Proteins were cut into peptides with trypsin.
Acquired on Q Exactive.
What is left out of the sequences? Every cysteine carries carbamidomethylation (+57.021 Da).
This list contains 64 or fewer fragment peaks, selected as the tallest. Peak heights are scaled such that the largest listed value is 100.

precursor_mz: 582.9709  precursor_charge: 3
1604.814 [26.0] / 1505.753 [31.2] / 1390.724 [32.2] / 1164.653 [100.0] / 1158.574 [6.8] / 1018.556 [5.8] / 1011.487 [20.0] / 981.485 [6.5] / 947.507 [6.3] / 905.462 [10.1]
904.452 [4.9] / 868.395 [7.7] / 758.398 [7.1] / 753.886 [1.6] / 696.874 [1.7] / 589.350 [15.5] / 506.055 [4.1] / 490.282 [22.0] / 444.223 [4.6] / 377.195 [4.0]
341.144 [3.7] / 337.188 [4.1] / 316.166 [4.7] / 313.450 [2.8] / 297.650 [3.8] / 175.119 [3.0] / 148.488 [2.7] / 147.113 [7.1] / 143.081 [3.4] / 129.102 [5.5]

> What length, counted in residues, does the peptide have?
16 amino acid residues.

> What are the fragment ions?
175.119 y(1); 377.195 y(3); 490.282 y(4); 589.350 y(5); 947.507 y(8); 1390.724 y(12); 1505.753 y(13); 1604.814 y(14); 143.081 b(2); 1011.487 b(10); 316.166 internal-IMA; 444.223 internal-DART

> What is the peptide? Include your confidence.
#1 AAVDARTDPNFVIMAR [99%]

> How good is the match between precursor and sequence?
The expected m/z is 582.9700, making the error +1.5 ppm.